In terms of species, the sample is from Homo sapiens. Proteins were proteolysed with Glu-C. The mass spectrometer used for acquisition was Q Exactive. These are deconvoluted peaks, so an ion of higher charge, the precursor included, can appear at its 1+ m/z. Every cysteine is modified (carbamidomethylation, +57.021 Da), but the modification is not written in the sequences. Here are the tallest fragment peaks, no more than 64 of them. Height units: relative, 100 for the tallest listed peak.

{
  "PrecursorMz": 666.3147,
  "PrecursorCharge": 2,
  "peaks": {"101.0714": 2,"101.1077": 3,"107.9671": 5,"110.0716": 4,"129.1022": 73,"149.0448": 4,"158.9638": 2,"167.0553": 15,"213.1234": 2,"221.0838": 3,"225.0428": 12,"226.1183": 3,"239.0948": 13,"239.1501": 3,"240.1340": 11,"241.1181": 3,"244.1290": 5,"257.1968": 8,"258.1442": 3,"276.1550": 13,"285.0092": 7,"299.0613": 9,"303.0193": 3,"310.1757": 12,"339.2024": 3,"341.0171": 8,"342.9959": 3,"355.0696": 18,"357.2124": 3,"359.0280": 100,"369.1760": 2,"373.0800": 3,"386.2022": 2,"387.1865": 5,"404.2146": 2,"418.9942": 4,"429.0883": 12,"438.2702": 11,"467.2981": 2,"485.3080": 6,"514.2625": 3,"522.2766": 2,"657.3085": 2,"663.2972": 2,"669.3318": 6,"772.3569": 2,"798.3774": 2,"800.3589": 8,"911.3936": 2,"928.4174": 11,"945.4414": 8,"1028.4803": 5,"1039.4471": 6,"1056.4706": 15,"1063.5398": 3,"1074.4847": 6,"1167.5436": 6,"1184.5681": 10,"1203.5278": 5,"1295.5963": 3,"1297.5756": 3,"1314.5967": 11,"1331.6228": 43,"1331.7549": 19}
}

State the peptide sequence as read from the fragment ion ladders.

With m/z 666.3147 and charge 2+, the precursor has a neutral mass of 1330.615 Da.

Starting from water plus a proton (19.018), the y series reads from the C-terminus:
y2 276.1550: +257.1372 = a gap consistent with E + K, or R + T
y3 404.2146: +128.0596 = Q
y5 669.3318: +265.1172 = a gap consistent with H + Q
y6 798.3774: +129.0456 = E
y7 945.4414: +147.0640 = F
y8 1074.4847: +129.0433 = E
y9 1203.5278: +129.0431 = E
Last y -> MH+ (whole peptide): 128.09 = K

b ladder, starting at 1.007 for a proton, read from the N-terminus:
b2 258.1442: +257.1369 = a gap consistent with E + K, or R + T
b3 387.1865: +129.0423 = E
b5 663.2972: +276.1107 = a gap consistent with E + F
b6 800.3589: +137.0617 = H
b7 928.4174: +128.0585 = Q
b8 1056.4706: +128.0532 = Q
b9 1184.5681: +128.0975 = K
(MH+ - H2O) less the final b ion: 129.04 = E

Match: KEEFEHQQKE, calculated mass 1330.615 Da.

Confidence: confident
Ion assignments:
- 276.1550: y2
- 404.2146: y3
- 669.3318: y5
- 798.3774: y6
- 945.4414: y7
- 1074.4847: y8
- 1203.5278: y9
- 258.1442: b2
- 387.1865: b3
- 663.2972: b5
- 800.3589: b6
- 928.4174: b7
- 1056.4706: b8
- 1184.5681: b9
- 386.2022: y3-H2O
- 514.2625: y4-H2O
- 240.1340: b2-H2O
- 241.1181: b2-NH3
- 369.1760: b3-H2O
- 911.3936: b7-NH3
- 1039.4471: b8-NH3
- 1167.5436: b9-NH3
- 101.1077: a1
- 772.3569: a6
- 1028.4803: a8
- 657.3085: precursor-H2O^2
- 1331.6228: precursor
- 522.2766: int. HQQK
- 101.0714: imm Q
- 110.0716: imm H